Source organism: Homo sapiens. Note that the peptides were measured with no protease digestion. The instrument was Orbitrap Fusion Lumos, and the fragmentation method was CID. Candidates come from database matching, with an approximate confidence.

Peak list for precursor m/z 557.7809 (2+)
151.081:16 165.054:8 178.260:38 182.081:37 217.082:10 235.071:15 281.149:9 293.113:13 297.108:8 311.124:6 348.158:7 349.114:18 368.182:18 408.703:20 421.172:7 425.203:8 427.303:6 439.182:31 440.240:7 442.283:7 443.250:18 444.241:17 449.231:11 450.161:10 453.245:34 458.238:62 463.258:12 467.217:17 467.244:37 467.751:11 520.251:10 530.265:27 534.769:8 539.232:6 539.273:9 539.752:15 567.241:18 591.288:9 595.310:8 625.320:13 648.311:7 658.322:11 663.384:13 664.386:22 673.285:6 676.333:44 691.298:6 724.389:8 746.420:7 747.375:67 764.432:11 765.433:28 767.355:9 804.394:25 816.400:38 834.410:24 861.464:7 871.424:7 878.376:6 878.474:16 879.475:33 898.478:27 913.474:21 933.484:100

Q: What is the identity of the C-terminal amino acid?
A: Y, that is, tyrosine.

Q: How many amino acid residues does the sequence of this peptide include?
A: It has 10 residues.

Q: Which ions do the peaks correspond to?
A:
- y1 +Y, 182.081
- y2 +V, 281.149
- y3 +S, 368.182
- y6 +AGV, 595.310
- y8 +FR, 898.478
- b2 +SE, 217.082
- b4 +FR, 520.251
- b5 +A, 591.288
- b6 +G, 648.311
- b7 +V, 747.375
- b8 +S, 834.410
- b9 +V, 933.484
- b8-H2O, 816.400
- b8-H2O²⁺, 408.703
- b9-H2O²⁺, 458.238

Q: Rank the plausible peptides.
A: SEFRAGVSVY
Confidence: 99%

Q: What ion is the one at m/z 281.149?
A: The ion at m/z 281.149 is y2, corresponding to the last 2 residues (VY), charge 1+.

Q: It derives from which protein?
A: Carboxymethylenebutenolidase homolog (CMBL, Q96DG6), residues 146 to 155.

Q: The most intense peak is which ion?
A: The ion at m/z 933.484 is b9, corresponding to the first 9 residues (SEFRAGVSV), charge 1+.

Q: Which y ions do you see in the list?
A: y1, y2, y3, y6 and y8.